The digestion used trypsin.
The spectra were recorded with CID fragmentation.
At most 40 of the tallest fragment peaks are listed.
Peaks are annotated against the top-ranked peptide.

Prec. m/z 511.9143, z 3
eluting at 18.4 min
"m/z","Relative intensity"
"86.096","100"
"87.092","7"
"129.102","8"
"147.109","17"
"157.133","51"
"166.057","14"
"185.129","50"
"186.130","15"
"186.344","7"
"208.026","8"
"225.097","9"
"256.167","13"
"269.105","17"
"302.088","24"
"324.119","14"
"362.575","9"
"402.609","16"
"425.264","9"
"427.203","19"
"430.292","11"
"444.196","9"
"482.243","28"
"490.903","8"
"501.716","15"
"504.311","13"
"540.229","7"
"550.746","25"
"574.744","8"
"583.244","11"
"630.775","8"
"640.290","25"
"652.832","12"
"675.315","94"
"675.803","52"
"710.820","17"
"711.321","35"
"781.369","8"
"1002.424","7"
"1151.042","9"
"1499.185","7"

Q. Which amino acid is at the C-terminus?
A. K (lysine).

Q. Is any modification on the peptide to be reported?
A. No modification to report.

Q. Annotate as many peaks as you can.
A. 86.096 is imm. L/I, 675.315 is y11 2+, 157.133 is a2, 185.129 is b2, 482.243 is y4, 710.820 is y12 2+, 269.105 is int(HM), 501.716 is y8 2+, 256.167 is b3, 583.244 is y9 2+, 444.196 is y7 2+, 129.102 is y1-H2O, 574.744 is y9-NH3 2+, 630.775 is y10-H2O 2+, 1002.424 is y8

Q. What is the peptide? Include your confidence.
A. LAALYDHHMGMFK 99%

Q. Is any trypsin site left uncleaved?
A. None were missed.

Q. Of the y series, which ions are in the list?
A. y4, y7, y8, y9, y11 and y12.

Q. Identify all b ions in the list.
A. b2 and b3.